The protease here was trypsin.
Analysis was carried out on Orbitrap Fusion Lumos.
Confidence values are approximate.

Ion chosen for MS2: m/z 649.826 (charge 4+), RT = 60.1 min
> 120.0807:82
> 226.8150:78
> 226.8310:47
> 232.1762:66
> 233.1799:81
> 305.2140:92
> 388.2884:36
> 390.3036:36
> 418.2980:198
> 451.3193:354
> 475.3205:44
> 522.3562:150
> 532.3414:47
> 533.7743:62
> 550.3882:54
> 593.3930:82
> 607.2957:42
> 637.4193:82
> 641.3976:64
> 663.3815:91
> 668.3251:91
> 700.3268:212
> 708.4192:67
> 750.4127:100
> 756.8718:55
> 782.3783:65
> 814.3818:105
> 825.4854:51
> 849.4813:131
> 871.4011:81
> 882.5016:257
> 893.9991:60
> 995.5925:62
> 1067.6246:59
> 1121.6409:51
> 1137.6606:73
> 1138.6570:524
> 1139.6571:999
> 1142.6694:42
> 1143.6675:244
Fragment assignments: 120.0807 = F immonium, 305.2140 = cleaved tag, 451.3193 = y1, 522.3562 = y2, 533.7743 = b6(2+), 593.3930 = y3, 607.2957 = b7(2+), 700.3268 = b9(2+), 708.4192 = y4, 756.8718 = b10(2+), 814.3818 = b11(2+), 871.4011 = b12(2+)
First choice: [+304.2071]-YRPETDM[+15.9949]ADLDNFDAAK[+304.2071]
Certainty: very high
Calculated monoisotopic mass: 2595.2772 Da
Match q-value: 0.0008
Residues whose order the peaks leave open: Y1-D6, A8-D9
Probable co-eluting peptide: [+304.2071]-LGGMSVK[+304.2071] (2+), giving 475.3205 = b2, 532.3414 = b3, 550.3882 = y2, 637.4193 = y3, 663.3815 = b4, 750.4127 = b5, 825.4854 = y5, 849.4813 = b6, 882.5016 = y6